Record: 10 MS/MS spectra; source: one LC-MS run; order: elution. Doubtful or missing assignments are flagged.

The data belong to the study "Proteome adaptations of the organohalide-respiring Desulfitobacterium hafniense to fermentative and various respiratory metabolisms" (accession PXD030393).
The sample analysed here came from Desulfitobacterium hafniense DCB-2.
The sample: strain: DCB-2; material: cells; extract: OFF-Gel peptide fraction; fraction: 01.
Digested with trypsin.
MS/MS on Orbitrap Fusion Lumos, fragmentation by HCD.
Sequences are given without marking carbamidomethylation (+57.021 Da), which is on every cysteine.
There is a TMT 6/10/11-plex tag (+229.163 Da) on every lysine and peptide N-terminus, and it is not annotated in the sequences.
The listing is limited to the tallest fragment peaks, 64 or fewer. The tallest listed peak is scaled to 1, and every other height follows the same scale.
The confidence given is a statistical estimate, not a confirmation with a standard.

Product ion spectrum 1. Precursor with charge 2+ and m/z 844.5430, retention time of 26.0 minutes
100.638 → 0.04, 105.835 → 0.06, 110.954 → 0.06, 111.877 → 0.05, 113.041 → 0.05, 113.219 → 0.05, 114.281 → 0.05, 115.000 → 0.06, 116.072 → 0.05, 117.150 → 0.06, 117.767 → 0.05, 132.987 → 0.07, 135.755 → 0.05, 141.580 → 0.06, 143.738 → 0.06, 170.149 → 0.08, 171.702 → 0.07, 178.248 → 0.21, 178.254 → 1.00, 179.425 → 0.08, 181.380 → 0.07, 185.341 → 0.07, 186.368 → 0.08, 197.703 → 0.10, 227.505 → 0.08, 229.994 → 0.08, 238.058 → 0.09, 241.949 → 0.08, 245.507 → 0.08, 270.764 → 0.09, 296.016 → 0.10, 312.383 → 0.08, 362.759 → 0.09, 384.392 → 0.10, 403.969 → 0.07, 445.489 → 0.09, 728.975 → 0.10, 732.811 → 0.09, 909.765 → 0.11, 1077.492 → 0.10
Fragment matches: none made
Rank 1: no peptide assigned

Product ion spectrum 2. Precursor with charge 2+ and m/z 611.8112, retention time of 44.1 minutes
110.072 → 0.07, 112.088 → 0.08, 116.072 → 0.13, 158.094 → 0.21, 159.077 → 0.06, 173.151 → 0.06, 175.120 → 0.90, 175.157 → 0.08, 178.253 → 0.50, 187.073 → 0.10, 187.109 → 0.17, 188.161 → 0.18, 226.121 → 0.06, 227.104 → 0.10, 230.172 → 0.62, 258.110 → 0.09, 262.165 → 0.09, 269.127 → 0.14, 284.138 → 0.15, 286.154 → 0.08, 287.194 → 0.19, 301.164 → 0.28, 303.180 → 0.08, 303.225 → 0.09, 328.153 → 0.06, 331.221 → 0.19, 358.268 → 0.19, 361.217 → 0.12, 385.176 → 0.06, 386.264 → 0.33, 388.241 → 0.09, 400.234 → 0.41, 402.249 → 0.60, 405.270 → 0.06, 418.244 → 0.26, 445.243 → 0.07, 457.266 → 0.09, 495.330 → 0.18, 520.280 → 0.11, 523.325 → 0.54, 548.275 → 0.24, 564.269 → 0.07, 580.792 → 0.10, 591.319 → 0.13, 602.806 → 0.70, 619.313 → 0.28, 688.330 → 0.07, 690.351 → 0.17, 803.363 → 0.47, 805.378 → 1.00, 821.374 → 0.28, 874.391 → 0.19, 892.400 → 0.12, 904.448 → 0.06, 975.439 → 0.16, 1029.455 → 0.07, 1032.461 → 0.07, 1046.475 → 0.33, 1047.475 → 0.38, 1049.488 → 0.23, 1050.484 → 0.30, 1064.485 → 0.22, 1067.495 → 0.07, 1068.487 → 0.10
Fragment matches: none made
Rank 1: unassigned

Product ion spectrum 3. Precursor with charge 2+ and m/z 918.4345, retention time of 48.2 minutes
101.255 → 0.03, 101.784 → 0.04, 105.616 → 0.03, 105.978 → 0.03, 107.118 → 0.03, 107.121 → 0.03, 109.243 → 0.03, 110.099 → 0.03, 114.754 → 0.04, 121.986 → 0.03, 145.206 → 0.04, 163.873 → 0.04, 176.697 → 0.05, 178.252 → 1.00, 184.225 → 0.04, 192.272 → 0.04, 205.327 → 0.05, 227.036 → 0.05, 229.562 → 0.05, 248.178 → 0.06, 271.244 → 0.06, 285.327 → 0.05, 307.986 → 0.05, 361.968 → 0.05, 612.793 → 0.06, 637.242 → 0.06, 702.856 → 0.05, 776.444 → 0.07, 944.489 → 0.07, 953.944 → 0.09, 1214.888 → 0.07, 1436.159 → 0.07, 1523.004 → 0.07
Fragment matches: none made
Rank 1: none found

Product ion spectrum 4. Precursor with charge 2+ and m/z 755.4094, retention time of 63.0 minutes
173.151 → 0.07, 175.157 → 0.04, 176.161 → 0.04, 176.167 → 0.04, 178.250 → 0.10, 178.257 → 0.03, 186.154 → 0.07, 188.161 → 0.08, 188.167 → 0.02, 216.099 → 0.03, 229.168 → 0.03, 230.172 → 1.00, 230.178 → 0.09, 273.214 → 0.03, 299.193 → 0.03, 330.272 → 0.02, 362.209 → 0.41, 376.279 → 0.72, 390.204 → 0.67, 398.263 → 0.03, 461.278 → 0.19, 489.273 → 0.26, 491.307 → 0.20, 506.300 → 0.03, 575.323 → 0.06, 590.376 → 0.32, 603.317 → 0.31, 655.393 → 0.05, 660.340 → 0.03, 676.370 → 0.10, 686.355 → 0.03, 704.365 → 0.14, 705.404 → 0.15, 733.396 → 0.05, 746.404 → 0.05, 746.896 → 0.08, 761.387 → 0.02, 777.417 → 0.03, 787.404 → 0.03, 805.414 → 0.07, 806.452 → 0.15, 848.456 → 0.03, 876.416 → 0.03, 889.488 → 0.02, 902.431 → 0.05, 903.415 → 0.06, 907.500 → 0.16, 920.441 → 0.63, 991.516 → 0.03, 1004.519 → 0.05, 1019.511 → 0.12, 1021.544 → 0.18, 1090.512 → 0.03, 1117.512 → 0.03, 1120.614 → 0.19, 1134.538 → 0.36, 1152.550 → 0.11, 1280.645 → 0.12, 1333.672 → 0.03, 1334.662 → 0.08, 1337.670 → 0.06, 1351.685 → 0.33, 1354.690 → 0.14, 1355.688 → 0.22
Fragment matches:
m/z 376.279: y_1+ +K
m/z 491.307: y_2+ +D
m/z 590.376: y_3+ +V
m/z 920.441: b_5+
m/z 1019.511: b_6+ +V
m/z 1134.538: b_7+ +D
m/z 902.431: b_5-H2O+
m/z 903.415: b_5-NH3+
m/z 1117.512: b_7-NH3+
m/z 991.516: a_6+
m/z 746.404: parent-H2O++
m/z 746.896: parent-NH3++
m/z 230.172: intact tag
Rank 1: EEM(ox)ERVDK
Assignment confidence: speculative, 25%

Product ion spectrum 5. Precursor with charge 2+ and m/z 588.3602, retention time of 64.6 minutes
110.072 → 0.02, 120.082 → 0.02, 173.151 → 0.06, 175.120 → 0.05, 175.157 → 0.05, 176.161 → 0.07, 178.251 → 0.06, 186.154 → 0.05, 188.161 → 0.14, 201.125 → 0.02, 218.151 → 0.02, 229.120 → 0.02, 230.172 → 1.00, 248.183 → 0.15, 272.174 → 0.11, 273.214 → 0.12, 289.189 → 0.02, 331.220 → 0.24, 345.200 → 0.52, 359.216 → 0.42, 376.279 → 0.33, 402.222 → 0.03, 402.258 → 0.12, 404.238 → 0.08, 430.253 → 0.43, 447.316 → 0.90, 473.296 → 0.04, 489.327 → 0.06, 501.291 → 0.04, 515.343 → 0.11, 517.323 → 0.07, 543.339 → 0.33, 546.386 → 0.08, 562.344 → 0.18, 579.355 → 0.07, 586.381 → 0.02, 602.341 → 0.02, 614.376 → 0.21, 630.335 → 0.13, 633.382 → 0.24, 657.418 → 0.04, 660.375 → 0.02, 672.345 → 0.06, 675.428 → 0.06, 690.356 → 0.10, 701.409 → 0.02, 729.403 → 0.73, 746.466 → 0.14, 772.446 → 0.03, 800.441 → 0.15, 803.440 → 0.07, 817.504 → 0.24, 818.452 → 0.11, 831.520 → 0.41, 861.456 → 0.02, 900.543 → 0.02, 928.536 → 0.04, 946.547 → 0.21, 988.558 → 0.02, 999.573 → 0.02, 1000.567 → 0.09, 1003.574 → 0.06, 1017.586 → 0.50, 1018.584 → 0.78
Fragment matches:
m/z 376.279: y_1+ +K
m/z 447.316: y_2+ +A
m/z 546.386: y_3+ +V
m/z 675.428: y_4+ +E
m/z 746.466: y_5+ +A
m/z 817.504: y_6+ +A
m/z 359.216: b_1+ +E
m/z 430.253: b_2+ +A
m/z 501.291: b_3+ +A
m/z 630.335: b_4+ +E
m/z 729.403: b_5+ +V
m/z 800.441: b_6+ +A
m/z 657.418: y_4-H2O+
m/z 331.220: a_1+
m/z 402.258: a_2+
m/z 473.296: a_3+
m/z 602.341: a_4+
m/z 701.409: a_5+
m/z 772.446: a_6+
m/z 579.355: parent-H2O++
m/z 230.172: intact tag
Rank 1: EAAEVAK
Assignment confidence: speculative, 35%
Lower-ranked matches: EAAVEAK - speculative, 10%
Two adjacent residues could be the other way round.

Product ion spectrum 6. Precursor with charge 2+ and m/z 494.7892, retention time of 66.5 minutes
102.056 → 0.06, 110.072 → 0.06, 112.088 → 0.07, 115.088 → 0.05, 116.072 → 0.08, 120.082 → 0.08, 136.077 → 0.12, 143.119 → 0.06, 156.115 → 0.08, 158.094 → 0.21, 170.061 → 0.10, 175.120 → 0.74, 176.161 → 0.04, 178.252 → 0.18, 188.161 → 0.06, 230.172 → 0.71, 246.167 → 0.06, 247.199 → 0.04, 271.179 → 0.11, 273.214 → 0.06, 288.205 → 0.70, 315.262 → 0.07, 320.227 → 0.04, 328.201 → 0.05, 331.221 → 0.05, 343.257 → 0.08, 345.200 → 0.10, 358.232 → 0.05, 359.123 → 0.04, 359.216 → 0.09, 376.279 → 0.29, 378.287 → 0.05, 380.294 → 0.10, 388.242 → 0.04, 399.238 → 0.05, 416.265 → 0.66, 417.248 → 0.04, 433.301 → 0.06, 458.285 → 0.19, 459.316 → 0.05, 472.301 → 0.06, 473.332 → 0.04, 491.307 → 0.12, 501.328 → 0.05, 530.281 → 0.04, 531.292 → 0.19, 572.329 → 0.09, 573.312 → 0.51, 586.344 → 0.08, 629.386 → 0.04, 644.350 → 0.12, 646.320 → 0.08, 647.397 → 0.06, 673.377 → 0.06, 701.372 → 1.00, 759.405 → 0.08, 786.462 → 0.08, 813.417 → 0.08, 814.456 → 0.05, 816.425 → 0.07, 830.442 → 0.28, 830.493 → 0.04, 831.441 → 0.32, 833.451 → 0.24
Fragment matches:
m/z 175.120: y_1+ +R
m/z 288.205: y_2+ +I
m/z 416.265: y_4+ +AG
m/z 531.292: y_5+ +D
m/z 646.320: y_6+ +D
m/z 343.257: b_1+ +L
m/z 458.285: b_2+ +D
m/z 573.312: b_3+ +D
m/z 644.350: b_4+ +A
m/z 701.372: b_5+ +G
m/z 814.456: b_6+ +I
m/z 158.094: y_1-NH3+
m/z 271.179: y_2-NH3+
m/z 328.201: y_3-NH3+
m/z 399.238: y_4-NH3+
m/z 315.262: a_1+
m/z 673.377: a_5+
m/z 786.462: a_6+
m/z 359.123: internal DDAG
m/z 112.088: imm R-NH3
m/z 230.172: intact tag
Rank 1: LDDAGIR
Assignment confidence: fair, 80%

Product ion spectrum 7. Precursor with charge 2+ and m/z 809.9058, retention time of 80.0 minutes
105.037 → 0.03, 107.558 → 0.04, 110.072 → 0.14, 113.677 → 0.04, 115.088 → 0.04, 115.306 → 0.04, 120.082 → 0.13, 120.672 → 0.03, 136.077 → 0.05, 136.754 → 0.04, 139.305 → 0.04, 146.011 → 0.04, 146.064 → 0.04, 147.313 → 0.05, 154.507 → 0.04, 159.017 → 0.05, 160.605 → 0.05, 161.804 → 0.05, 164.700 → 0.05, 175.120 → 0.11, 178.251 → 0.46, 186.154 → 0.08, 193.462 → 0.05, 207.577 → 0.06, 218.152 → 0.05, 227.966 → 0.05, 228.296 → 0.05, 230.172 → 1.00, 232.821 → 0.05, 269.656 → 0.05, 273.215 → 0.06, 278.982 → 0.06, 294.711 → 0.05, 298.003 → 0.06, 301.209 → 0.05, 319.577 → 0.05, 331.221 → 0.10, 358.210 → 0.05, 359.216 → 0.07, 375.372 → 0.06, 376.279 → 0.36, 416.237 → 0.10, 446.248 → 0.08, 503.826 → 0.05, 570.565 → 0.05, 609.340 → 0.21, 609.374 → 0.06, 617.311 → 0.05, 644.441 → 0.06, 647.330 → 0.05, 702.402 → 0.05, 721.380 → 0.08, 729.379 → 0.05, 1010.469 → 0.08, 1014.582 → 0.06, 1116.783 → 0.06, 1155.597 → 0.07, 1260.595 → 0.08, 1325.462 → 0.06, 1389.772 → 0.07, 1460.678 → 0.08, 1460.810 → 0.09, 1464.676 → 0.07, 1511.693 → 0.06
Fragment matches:
m/z 175.120: y_1+ +R
m/z 609.340: y_5+
m/z 1260.595: y_11+
m/z 359.216: b_1+ +E
m/z 446.248: b_2+ +S
m/z 721.380: b_4+ +FQ
m/z 1010.469: b_7+ +SSD
m/z 358.210: y_3-NH3+
m/z 331.221: a_1+
m/z 120.082: imm F
m/z 230.172: intact tag
Rank 1: ESFQSSDSFSLR
Assignment confidence: tentative, 60%

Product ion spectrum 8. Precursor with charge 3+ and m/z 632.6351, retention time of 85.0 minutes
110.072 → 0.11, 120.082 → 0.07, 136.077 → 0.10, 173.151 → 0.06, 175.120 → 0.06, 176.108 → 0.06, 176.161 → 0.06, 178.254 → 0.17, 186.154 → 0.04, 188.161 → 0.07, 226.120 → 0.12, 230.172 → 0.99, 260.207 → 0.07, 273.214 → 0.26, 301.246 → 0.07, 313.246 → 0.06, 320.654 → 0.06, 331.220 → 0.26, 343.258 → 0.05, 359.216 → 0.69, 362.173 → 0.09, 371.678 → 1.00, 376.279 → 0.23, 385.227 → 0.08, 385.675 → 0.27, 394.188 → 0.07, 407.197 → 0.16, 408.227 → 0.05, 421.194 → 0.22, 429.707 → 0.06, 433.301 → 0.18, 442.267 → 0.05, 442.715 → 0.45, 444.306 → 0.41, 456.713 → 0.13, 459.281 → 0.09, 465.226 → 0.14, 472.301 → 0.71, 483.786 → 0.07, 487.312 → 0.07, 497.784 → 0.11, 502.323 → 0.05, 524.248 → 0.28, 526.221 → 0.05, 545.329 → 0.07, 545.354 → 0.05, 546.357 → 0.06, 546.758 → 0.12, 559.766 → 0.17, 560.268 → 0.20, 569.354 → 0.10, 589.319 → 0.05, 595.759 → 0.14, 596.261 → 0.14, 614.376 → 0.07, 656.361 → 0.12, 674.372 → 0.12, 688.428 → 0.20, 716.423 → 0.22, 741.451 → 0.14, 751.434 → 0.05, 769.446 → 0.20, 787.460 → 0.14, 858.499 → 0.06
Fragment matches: none made
Rank 1: no reliable match

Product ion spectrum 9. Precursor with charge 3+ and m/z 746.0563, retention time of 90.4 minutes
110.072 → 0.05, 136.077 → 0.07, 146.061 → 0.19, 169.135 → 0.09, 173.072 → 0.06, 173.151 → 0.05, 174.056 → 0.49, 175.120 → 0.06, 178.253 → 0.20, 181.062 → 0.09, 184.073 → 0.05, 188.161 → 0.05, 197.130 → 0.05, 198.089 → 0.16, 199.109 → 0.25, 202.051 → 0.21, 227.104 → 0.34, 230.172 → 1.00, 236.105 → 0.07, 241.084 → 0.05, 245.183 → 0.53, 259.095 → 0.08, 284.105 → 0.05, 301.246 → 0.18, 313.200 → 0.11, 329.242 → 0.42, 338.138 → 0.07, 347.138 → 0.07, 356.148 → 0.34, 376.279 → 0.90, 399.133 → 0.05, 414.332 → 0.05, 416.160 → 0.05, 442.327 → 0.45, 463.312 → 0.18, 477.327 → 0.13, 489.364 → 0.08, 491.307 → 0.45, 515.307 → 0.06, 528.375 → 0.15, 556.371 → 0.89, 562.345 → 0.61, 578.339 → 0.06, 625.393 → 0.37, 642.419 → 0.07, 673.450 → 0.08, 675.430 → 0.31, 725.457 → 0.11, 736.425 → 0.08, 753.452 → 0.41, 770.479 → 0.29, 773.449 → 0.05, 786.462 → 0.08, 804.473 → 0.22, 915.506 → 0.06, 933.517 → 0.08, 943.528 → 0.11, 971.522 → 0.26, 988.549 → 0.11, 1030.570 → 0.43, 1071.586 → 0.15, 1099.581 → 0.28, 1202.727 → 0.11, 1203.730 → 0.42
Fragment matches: none made
Rank 1: unidentified

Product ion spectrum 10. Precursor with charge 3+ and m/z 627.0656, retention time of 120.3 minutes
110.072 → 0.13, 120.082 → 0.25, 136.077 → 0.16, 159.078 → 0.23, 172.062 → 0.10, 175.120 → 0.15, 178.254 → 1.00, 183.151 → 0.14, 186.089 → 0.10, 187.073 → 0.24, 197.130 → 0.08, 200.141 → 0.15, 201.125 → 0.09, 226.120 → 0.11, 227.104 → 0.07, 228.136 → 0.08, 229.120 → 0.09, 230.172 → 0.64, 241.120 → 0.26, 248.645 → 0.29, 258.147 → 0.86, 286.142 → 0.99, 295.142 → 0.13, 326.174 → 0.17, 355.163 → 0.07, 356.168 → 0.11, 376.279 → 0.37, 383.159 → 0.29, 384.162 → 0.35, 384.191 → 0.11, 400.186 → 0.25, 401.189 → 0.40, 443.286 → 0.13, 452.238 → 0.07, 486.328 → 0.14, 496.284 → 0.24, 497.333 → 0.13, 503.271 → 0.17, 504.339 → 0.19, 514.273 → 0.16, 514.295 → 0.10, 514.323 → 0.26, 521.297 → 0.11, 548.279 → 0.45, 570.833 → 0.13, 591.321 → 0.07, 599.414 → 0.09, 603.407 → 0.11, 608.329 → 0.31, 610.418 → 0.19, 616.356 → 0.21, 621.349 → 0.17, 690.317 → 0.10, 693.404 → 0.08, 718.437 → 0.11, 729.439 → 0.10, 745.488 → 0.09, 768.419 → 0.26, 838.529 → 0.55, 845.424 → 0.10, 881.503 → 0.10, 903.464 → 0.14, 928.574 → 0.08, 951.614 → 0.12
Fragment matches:
m/z 376.279: y_1+ +K
m/z 504.339: y_2+ +Q
m/z 603.407: y_3+ +V
m/z 718.437: y_4+ +D
m/z 928.574: y_6+ +PL
m/z 497.333: b_3+ +GPI
m/z 610.418: b_4+ +L
m/z 838.529: b_6+ +LD
m/z 951.614: b_7+ +L
m/z 486.328: y_2-H2O+
m/z 230.172: intact tag
Rank 1: GPILLDLPLDVQK
Assignment confidence: good, 90%
Elemental formula: C82[13C]8H153N17[15N]2O23 | Monoisotopic mass: 1878.1596 Da | Backbone bonds with an ion: 8 of 12 | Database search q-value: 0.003 | Residues the ladder does not order: G1-I3, L5-D6, P8-L9